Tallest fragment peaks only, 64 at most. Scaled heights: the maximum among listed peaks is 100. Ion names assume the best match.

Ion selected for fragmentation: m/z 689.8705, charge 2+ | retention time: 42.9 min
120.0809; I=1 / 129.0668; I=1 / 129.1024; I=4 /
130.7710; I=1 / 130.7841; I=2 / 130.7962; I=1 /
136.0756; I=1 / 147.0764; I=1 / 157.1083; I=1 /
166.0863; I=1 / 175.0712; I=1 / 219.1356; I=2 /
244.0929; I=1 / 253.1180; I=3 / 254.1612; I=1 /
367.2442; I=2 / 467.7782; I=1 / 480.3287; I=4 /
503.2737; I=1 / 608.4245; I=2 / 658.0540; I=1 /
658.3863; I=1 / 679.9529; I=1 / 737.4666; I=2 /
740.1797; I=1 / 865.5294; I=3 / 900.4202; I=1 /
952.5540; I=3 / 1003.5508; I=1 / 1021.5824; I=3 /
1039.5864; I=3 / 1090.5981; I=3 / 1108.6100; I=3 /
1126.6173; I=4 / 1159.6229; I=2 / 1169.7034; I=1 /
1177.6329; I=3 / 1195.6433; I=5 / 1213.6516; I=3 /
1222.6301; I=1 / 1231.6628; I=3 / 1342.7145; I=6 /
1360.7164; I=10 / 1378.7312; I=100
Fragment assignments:
y1	166.0863
y2	253.1180
y11	1222.6301
b2	254.1612
b3	367.2442
b4	480.3287
b5	608.4245
b6	737.4666
b7	865.5294
b8	952.5540
b9	1039.5864
b10	1126.6173
b11	1213.6516
b8-H2O(2+)	467.7782
b9-H2O	1021.5824
b10-H2O	1108.6100
b11-H2O	1195.6433
precursor	1378.7312
immonium F	120.0809
First choice: RPILKEQSSSSF (99%)
PTMs: none; Backbone bonds with an ion: 11 of 11; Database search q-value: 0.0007; Source protein: Keratin, type I cytoskeletal 16 (KRT16, P08779); Protein positions: 456-467; Order not shown by the fragments: none

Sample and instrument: The sample material stems from Homo sapiens. Conditions of this sample: material: lung tumor tissue; clinical group: non-small cell lung carcinoma; extract: MHC class I immunoprecipitation (W6/32), eluted peptides. These peptides were analyzed without prior protease digestion. Measurements were performed with orbitrap as the instrument.